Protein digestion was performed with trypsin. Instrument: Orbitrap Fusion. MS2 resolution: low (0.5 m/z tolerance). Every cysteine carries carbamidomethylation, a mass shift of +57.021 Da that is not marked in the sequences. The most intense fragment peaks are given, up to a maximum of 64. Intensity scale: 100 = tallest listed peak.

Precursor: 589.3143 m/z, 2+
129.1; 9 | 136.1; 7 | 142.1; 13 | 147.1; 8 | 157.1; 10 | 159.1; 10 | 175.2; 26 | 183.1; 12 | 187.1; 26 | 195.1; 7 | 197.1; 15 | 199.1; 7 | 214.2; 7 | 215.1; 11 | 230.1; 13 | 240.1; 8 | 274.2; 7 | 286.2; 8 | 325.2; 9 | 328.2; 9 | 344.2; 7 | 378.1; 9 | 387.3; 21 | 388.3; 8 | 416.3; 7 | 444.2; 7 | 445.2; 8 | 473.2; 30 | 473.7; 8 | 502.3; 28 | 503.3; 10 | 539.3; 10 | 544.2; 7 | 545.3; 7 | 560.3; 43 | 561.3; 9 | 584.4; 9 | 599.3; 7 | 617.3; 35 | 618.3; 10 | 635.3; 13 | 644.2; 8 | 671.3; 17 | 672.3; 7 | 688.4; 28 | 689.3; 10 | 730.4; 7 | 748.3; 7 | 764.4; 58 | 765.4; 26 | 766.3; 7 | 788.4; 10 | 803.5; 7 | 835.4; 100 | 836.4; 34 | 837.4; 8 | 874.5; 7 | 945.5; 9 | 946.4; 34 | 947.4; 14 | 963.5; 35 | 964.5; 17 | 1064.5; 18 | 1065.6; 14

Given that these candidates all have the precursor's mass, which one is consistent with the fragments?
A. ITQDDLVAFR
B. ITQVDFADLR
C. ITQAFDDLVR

C, namely ITQAFDDLVR.

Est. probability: 99%
Fragment annotation:
ion	m/z
y1-H2O	157.1
y1	175.2
a2	187.1
b2-H2O	197.1
b2	215.1
y2	274.2
b3-H2O	325.2
y3	387.3
y8-H2O++	473.2
y4	502.3
y4 M+1	503.3
b5-NH3	544.2
b5	561.3
y5-H2O	599.3
y5	617.3
y5 M+1	618.3
y6	764.4
y6 M+1	765.4
y7	835.4
y7 M+1	836.4
y8-H2O	945.5
y8-NH3	946.4
y8-NH3 M+1	947.4
y8	963.5
y8 M+1	964.5
y9	1064.5
y9 M+1	1065.6